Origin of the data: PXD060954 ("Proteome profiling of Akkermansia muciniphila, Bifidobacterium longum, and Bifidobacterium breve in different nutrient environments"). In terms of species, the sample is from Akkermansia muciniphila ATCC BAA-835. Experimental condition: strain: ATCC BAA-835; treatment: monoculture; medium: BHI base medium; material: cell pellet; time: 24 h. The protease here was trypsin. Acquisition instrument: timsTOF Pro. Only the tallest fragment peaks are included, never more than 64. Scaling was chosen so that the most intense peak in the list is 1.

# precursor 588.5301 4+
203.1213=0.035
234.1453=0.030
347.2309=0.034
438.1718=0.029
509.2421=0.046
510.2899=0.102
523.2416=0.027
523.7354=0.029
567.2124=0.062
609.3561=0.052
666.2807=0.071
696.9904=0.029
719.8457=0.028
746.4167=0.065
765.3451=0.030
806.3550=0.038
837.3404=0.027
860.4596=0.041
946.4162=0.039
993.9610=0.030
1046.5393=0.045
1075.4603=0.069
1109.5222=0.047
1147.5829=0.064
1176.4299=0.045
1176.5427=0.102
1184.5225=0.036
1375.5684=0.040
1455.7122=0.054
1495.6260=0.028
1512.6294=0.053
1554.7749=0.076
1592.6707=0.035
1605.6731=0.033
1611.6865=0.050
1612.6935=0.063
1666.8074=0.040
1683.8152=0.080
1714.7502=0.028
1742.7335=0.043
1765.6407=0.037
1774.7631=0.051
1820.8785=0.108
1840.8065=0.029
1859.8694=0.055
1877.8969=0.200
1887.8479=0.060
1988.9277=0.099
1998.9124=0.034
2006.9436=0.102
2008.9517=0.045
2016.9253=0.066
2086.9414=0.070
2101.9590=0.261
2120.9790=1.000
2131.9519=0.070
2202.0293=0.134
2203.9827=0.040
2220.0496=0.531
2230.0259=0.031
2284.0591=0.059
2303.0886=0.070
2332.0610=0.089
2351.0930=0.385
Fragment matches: y2 +SK at 234.1453, y3 +L at 347.2309, y4 +Y at 510.2899, y5 +V at 609.3561, y6 +H at 746.4167, y7 +N at 860.4596, y8 +W at 1046.5393, y9 +T at 1147.5829, y12 +GNH at 1455.7122, y13 +V at 1554.7749, y14 +E at 1683.8152, y15 +H at 1820.8785, y16 +G at 1877.8969, y17 +E at 2006.9436, y18 +N at 2120.9790, y19 +V at 2220.0496, b14 at 1605.6731, b15 +H at 1742.7335, y12-NH3++ at 719.8457, y14-NH3 at 1666.8074, y16-H2O at 1859.8694, y17-H2O at 1988.9277, y19-H2O at 2202.0293, a2 at 203.1213, a15 at 1714.7502, p at 2351.0930, int. NEGH at 438.1718
Match: MVNEGHEVGNHTWNHVYLSK, probability 0.99
Molecular formula: C103H151N31O31S
Monoisotopic mass: 2350.0913 Da
Matched intensity: 63%
Protein's organism: Akkermansia muciniphila
Observed mass: 2350.091 Da